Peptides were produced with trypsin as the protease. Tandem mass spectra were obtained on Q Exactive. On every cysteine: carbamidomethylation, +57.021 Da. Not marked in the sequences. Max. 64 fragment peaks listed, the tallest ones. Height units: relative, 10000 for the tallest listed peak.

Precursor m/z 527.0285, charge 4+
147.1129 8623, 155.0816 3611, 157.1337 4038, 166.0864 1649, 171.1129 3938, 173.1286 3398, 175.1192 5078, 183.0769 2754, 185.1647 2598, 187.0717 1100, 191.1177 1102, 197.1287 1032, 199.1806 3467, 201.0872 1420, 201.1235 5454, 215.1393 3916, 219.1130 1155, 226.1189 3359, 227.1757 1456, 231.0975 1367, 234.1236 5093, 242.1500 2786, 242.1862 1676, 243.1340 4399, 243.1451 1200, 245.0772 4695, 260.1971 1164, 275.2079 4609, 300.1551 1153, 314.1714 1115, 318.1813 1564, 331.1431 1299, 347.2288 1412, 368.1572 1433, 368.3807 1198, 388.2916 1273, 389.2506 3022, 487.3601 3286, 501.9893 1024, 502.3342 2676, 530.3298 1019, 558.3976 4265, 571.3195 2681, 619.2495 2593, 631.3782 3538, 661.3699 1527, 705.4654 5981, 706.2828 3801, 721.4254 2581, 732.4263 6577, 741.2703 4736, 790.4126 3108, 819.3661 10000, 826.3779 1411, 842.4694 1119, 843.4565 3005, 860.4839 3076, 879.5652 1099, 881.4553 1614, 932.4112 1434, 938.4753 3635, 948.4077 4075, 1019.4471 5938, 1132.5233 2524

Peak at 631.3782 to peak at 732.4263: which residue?
Gap of 101.0481 observed, consistent with residue mass 101.0477 for threonine (T).

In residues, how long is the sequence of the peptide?
It has 18 residues.

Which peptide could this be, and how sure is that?
LSMRDSELEALQTELNKK
Confidence: 98%

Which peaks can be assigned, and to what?
147.1129 y1, 275.2079 y2, 389.2506 y3, 502.3342 y4, 631.3782 y5, 732.4263 y6, 860.4839 y7, 201.1235 b2, 819.3661 b7, 1132.5233 b10, 842.4694 y7-H2O, 843.4565 y7-NH3, 173.1286 a2, 314.1714 int(LEA)